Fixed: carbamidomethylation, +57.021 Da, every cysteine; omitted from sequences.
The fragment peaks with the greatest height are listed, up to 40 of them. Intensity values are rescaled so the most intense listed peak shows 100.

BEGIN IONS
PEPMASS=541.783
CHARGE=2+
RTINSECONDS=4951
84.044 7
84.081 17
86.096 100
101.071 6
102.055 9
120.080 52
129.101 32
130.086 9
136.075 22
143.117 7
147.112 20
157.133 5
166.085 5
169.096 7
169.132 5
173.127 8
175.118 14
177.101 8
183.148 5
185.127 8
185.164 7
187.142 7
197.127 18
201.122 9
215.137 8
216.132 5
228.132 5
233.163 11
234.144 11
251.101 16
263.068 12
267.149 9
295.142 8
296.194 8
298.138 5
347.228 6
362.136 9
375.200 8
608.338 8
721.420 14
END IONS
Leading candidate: M[Oxidation]DVINFISK [confident]
Modified residues: oxidation on M1
Formula: C48H79N11O15S
Matched intensity: 62%
Cleavages seen: 6 of 8
Measured neutral mass: 1081.551 Da
Residues whose order the peaks leave open: M1-D2, N5-F6
Peaks accounted for: immonium L/I (86.096) | immonium F (120.080) | y1-18 (129.101) | y1 (147.112) | immonium K-17 (84.081) | y6 (721.420) | b2 (263.068) | y2 (234.144) | internal-IS (201.122) | b3 (362.136) | y1-17 (130.086) | y5 (608.338) | internal-INF (375.200) | internal-IS-28 (173.127) | y3 (347.228) | internal-IN (228.132) | y2-18 (216.132) | b3-64 (298.138)

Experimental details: Peptides were generated by digestion with trypsin. Acquired on Q Exactive Plus with HCD.